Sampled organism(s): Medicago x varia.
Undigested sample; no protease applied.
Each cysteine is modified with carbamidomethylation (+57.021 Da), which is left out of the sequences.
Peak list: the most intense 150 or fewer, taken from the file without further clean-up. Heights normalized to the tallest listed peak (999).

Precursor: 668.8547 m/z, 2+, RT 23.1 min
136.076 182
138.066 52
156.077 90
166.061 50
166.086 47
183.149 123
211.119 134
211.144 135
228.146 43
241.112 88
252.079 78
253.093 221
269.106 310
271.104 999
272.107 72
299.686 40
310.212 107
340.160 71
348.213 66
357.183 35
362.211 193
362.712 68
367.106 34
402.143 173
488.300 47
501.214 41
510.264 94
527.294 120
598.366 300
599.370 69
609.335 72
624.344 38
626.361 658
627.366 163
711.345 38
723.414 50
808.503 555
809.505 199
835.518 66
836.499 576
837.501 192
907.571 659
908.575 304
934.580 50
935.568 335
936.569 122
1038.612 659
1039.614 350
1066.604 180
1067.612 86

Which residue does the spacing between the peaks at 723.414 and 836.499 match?
Between the peaks lies a gap of 113.085, matching leucine or isoleucine (L/I), for which the residue mass is 113.084.

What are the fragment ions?
* 271.10 = y2
* 402.14 = y3
* 501.21 = y4
* 711.35 = y6
* 228.15 = b2
* 357.18 = b3
* 527.29 = b5
* 626.36 = b6
* 723.41 = b7
* 362.21 = b7^2+
* 836.50 = b8
* 935.57 = b9
* 1066.60 = b10
* 253.09 = y2-18
* 211.12 = b2-17
* 340.16 = b3-17
* 510.26 = b5-17
* 609.34 = b6-17
* 598.37 = a6
* 808.50 = a8
* 907.57 = a9
* 1038.61 = a10
* 183.15 = internal PI-28
* 211.14 = internal PI
* 241.11 = internal MH-28
* 269.11 = internal MH
* 310.21 = internal VPI
* 272.11 = y2 13C
* 362.71 = b7^2+ 13C
* 599.37 = a6 13C
* 627.37 = b6 13C
* 809.51 = a8 13C
* 837.50 = b8 13C
* 908.58 = a9 13C
* 936.57 = b9 13C
* 1039.61 = a10 13C
* 1067.61 = b10 13C

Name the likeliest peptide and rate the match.
ARELGVPIVMHD
Match probability: 0.99
Next best: -

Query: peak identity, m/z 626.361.
mz=626.361; ion=b6; description=the first 6 residues (ARELGV), charge 1+

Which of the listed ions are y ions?
y2, y3, y4 and y6.

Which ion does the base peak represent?
The signal at m/z 271.104 corresponds to y2, namely the last 2 residues (HD), charge 1+.